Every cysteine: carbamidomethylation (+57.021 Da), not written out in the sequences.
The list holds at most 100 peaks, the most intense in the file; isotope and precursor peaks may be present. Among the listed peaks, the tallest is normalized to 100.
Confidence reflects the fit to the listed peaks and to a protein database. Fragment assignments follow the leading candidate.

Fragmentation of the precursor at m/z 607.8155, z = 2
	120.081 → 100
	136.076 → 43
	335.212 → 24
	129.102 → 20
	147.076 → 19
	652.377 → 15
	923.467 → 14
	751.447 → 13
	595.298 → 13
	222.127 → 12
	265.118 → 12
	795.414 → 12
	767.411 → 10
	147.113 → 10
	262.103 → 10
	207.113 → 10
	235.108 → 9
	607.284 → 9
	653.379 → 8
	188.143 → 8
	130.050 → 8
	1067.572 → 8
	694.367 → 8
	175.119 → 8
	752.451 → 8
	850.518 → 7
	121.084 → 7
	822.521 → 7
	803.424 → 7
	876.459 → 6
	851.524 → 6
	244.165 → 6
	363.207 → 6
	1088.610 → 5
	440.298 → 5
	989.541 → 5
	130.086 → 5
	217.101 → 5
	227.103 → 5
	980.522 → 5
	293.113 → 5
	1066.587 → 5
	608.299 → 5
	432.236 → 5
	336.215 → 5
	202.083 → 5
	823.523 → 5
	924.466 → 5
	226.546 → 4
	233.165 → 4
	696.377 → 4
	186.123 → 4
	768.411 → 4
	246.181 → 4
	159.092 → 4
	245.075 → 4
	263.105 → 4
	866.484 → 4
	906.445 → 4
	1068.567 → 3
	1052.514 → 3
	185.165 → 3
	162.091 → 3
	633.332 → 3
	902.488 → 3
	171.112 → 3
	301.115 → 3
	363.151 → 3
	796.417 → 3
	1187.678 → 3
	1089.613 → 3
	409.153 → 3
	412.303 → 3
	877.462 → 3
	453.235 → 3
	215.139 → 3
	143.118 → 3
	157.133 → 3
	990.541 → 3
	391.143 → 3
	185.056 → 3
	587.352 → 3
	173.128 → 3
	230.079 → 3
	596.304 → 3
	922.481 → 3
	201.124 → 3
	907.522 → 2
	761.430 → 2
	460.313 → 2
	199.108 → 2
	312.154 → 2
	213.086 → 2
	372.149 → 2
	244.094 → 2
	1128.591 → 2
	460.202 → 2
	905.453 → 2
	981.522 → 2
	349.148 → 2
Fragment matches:
- y_1 +K, 147.11
- y_2 +V, 246.18
- y_4 +TI, 460.31
- y_6 +CF, 767.41
- y_7 +V, 866.48
- y_8 +N, 980.52
- b_2 +FS, 235.11
- b_3 +N, 349.15
- y_1-H2O, 129.10
- y_1-NH3, 130.09
- a_2, 207.11
- int(CFT-H2O), 391.14
- int(CFT), 409.15
- imm. F, 120.08
- imm. F isotope, 121.08
- y_6 isotope, 768.41
- y_8 isotope, 981.52
First choice: FSNVCFTIVK
Probability correct: 99%
Runners-up: none
Modifications: only the fixed ones
Formula: C56H87N13O15S
Precursor error: -0.1 ppm
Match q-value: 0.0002
Protein match: Flavin-nucleotide-binding protein (Ferpe_1724, H9UE37)
Observed mass: 1213.616 Da
Order taken from the database: F1-S2, C5-F6, T7-I8
Probably mixed in: FDDNAAVVLDKFNQPK, charge 3, m/z 607.64; its peaks: y_2 244.17, b_2 263.11, y_5 633.33, y_6 761.43, y_7 876.46, y_8 989.54, y_9 1088.61, y_10 1187.68

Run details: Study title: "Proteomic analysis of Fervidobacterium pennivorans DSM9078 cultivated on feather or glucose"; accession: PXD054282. This one is from Fervidobacterium pennivorans DSM 9078. Sample details: strain: DSM 9078; genome: CP003260. Digestion: trypsin. The data come from Orbitrap Exploris 480.